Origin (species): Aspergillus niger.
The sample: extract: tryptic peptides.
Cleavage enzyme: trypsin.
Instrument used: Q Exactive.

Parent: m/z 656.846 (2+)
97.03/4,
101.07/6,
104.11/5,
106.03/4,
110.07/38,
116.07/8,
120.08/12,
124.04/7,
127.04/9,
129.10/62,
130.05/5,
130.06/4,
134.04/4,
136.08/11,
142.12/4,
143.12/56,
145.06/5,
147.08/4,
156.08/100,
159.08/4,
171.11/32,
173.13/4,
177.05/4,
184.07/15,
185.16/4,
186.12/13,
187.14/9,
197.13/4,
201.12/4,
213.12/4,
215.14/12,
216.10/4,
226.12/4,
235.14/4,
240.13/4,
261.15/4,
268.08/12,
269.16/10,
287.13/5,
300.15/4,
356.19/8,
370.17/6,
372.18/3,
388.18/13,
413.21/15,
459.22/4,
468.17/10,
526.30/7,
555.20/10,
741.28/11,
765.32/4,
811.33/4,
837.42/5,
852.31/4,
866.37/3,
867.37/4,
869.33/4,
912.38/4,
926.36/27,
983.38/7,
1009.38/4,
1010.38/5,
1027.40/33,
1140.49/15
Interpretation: SGKDANTLLGSIH (confidence 0.99)
Formula: C55H93N17O20
Calculated mass: 1311.6783 Da
Cleavages seen: 9 of 12
Termini: one end was not made by the enzyme
Order not shown by the fragments: S1-G2, K3-D4, T7-L8
Ion assignments: 156.08 -> y1, 110.07 -> immonium H, 413.21 -> y4, 388.18 -> b4, 269.16 -> y2, 356.19 -> y3, 526.30 -> y5, 370.17 -> b4-18, 145.06 -> b2, 287.13 -> b6^2, 459.22 -> b5, 372.18 -> int GKDA